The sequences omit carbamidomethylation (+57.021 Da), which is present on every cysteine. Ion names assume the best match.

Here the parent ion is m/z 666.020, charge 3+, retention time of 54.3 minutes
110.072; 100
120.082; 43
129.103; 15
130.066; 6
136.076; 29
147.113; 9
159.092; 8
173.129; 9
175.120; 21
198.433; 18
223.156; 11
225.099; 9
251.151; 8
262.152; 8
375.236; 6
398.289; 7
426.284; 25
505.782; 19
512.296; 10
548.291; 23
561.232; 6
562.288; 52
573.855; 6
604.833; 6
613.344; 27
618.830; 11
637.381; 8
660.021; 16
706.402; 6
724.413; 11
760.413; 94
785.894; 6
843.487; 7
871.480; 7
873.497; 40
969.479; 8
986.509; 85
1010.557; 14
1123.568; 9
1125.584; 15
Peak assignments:
Imm-H 110.072
Imm-F 120.082
y1 175.120
internal HI-CO 223.156
internal HI 251.151
y2 262.152
y3 375.236
a4 398.289
b4 426.284
y8²⁺ 505.782
y4 512.296
internal PNSFD 561.232
b10²⁺ 562.288
y5 613.344
b11²⁺ 618.830
b6 637.381
parent-H2O³⁺ 660.021
b7-H2O 706.402
b7 724.413
y6 760.413
y13²⁺ 785.894
a8 843.487
b8 871.480
y7 873.497
b9-NH3 969.479
b9 986.509
y8 1010.557
b10 1123.568
y9 1125.584
Candidate sequences:
#1 RGVIPNSFDHIFTHISR (good)
Mods: none | Molecular formula: C90H138N28O24 | Monoisotopic mass: 1995.0439 Da | Bond coverage: 12 of 16 | Protein match: Kinesin-like protein KIF3B (KIF3B, O15066) | Protein positions: 116-132

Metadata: Material from Homo sapiens was analysed. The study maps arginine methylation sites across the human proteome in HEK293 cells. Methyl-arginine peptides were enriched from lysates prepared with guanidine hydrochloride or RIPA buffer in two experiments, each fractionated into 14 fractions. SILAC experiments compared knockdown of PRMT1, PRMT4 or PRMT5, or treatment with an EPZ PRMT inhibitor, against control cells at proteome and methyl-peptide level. Sample conditions: strain: HEK293; material: cells; fraction: 13. Proteins were subjected to digestion with trypsin. Which fragmentation method? HCD.